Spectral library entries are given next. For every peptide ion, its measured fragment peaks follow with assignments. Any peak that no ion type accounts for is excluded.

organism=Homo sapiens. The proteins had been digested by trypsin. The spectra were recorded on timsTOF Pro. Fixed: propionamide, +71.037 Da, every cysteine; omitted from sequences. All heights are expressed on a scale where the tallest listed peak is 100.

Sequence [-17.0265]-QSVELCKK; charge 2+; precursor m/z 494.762
[275.211] 18 = y2
[298.142] 10 = b3
[337.191] 27 = y5-H2O^2
[399.190] 12 = a4
[427.184] 29 = b4
[449.254] 100 = y3
[486.251] 29 = prec-NH3^2
[545.277] 11 = int ELCK
[562.339] 97 = y4
[673.371] 45 = y5-H2O
[691.382] 99 = y5
[790.446] 9 = y6
How sure: very strong, 99%

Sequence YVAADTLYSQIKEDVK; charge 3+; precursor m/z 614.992
[235.146] 39 = a2
[258.110] 10 = int AAD
[263.142] 38 = b2
[270.109] 7 = int ADT-H2O
[288.122] 8 = int ADT
[334.180] 10 = b3
[359.156] 27 = int AADT
[472.241] 42 = y4-H2O
[473.771] 9 = y8^2
[490.248] 21 = y4
[546.295] 11 = y9-H2O^2
[555.298] 26 = y9^2
[618.348] 29 = y5
[662.359] 25 = y11^2
[719.879] 32 = y12^2
[731.436] 25 = y6
[755.392] 44 = y13^2
[781.903] 8 = y14-H2O^2
[782.408] 10 = y14-NH3^2
[790.912] 100 = y14^2
[859.491] 33 = y7
[946.520] 82 = y8
[1092.574] 8 = y9-NH3
[1109.581] 80 = y9
[1222.665] 14 = y10
How sure: very strong, 99%

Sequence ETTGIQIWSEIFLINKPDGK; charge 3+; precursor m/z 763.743
[355.232] 35 = int IQI
[371.155] 22 = b4-H2O
[374.244] 25 = int IFL
[416.213] 27 = y4
[484.242] 72 = b5-H2O
[516.304] 19 = y9^2
[612.295] 20 = b6-H2O
[658.354] 47 = y6
[680.878] 80 = y12^2
[771.437] 81 = y7
[773.918] 100 = y13^2
[830.455] 19 = y14^2
[885.971] 39 = y15-NH3^2
[894.490] 46 = y15^2
[894.995] 90 = y15^2 13C
[979.525] 18 = y17^2
[1031.581] 66 = y9
[1144.664] 25 = y10
How sure: very strong, 99%

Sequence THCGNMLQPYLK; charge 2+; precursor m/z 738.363
[239.116] 34 = b2
[413.159] 15 = b3
[423.259] 22 = y3
[477.161] 12 = int CGNM
[520.317] 100 = y4
[631.345] 27 = y5-NH3
[665.302] 13 = b11^2
[687.842] 22 = y11^2
[688.339] 23 = y11^2 13C
[715.266] 28 = b6
[729.352] 14 = prec-H2O^2
[729.850] 18 = prec-NH3^2
[828.351] 37 = b7
[938.395] 13 = b8-H2O
[956.404] 30 = b8
[1063.555] 26 = y9
[1237.609] 58 = y10
How sure: very strong, 99%

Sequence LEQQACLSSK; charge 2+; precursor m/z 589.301
[303.164] 19 = y3-H2O
[321.180] 46 = y3
[404.205] 8 = y7^2
[434.260] 18 = y4
[459.229] 25 = y8-H2O^2
[570.288] 9 = b5
[580.288] 7 = prec-H2O^2
[608.307] 64 = y5
[679.348] 100 = y6
[790.376] 29 = y7-NH3
[807.404] 67 = y7
[917.450] 19 = y8-H2O
[918.437] 56 = y8-NH3
[935.462] 59 = y8
[1064.500] 37 = y9
How sure: very strong, 99%